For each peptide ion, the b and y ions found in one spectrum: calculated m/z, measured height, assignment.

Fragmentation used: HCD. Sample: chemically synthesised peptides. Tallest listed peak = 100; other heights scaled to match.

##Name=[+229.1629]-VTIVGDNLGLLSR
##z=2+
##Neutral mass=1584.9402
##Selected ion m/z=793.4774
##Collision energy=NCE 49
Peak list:
175.119:69 y1
262.151:18 y2
329.239:86 b1
375.235:12 y3
430.286:100 b2
488.319:5 y4
543.370:64 b3
545.341:13 y5
642.439:34 b4
658.425:9 y6
699.460:11 b5
772.468:51 y7
814.487:48 b6
887.495:3 y8
928.530:36 b7
944.516:6 y9
1041.614:3 b8
1043.584:7 y10
1098.636:5 b9
1156.668:3 y11
1257.716:3 y12

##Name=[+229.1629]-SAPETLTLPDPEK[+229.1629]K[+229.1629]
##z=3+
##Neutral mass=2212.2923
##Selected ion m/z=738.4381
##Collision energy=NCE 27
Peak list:
317.202:1 b1
367.270:3 y2++
376.276:1 y1
388.239:5 b2
480.318:100 y4++
586.358:9 y6++
614.335:1 b4
642.900:2 y7++
693.424:1 y8++
715.382:2 b5
828.466:1 b6
913.537:2 y12++
929.514:2 b7
959.629:2 y4
1042.598:2 b8
1171.709:3 y6
1254.678:7 b10

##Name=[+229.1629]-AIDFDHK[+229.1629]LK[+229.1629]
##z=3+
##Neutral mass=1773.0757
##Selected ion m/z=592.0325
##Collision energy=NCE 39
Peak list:
301.207:83 b1
376.276:63 y1
414.291:29 b2
423.812:12 y3++
489.360:65 y2
492.342:48 y4++
529.318:100 b3
623.390:12 y6++
676.387:13 b4
791.414:95 b5
846.618:12 y3
928.473:15 b6
1398.815:5 b8

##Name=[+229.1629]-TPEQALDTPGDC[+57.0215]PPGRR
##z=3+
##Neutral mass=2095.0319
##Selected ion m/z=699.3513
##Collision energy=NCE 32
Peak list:
175.119:13 y1
243.151:2 y4++
291.677:11 y5++
331.218:20 b1
371.693:100 y6++
429.206:2 y7++
457.717:1 y8++
485.294:4 y4
506.243:16 y9++
556.767:73 y10++
582.347:5 y5
614.280:2 y11++
685.372:16 b4
706.341:1 y13++
742.378:9 y6
756.409:17 b5
770.370:3 y14++
834.892:1 y15++
869.493:6 b6
883.418:18 y16++
914.426:2 y8
961.467:5 b16++
984.520:42 b7
1011.479:6 y9
1085.568:8 b8
1112.527:3 y10
1227.553:1 y11
1354.669:14 b11

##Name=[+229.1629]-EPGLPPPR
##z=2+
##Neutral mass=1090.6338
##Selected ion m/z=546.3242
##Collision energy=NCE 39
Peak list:
175.119:16 y1
272.172:5 y2
359.213:82 b1
369.224:7 y3
456.266:2 b2
466.277:42 y4
513.287:25 b3
579.361:3 y5
626.371:93 b4
636.383:5 y6
723.424:7 b5
733.436:100 y7
820.477:1 b6

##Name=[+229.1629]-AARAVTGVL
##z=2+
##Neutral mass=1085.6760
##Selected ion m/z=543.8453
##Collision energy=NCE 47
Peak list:
132.102:71 y1
231.170:43 y2
300.195:43 b4++
301.207:100 b1
349.729:14 b5++
372.244:100 b2
400.253:36 b6++
428.764:75 b7++
478.298:11 b8++
528.346:21 b3
599.383:14 b4
715.446:4 y7
786.483:11 y8
856.520:21 b7

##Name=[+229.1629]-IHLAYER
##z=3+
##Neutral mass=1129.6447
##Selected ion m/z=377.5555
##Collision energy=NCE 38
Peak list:
175.119:43 y1
240.660:16 b2++
297.202:3 b3++
304.162:8 y2
332.721:2 b4++
343.254:100 b1
394.706:1 y6++
467.225:25 y3
480.313:60 b2
538.262:52 y4
593.397:2 b3
651.346:11 y5

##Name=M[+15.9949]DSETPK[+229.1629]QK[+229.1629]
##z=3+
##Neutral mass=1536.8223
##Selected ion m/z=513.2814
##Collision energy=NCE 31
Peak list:
263.070:19 b2
350.102:5 b3
376.276:6 y1
431.300:5 y3++
479.144:3 b4
479.826:100 y4++
504.334:5 y2
530.350:37 y5++
580.192:3 b5
594.871:26 y6++
638.387:41 y7++
695.901:17 y8++